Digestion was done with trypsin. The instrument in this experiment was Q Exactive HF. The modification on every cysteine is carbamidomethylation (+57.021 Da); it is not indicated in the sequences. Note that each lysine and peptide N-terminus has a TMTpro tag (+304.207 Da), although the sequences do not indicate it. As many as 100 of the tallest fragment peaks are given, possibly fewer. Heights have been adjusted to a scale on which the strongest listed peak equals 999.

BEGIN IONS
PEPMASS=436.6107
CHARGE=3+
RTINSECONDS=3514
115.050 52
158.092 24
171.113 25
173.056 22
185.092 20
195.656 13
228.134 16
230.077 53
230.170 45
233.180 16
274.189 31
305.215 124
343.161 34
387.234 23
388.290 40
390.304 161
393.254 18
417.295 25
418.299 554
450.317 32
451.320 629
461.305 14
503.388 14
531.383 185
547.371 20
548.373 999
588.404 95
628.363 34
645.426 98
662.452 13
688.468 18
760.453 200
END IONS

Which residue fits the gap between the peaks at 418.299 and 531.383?
Here the gap is 113.084, a match for leucine or isoleucine (L/I) with its residue mass of 113.084.

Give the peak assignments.
451.320	y1
548.373	y2
418.299	b1
531.383	b2
588.404	b3
645.426	b4
760.453	b5
390.304	a1
503.388	a2
115.050	internal-GG
171.113	internal-LG
173.056	internal-GD
228.134	internal-LGG
230.077	internal-GGD
343.161	internal-LGGD
305.215	whole tag

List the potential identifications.
ILGGDPK
Confidence: 99%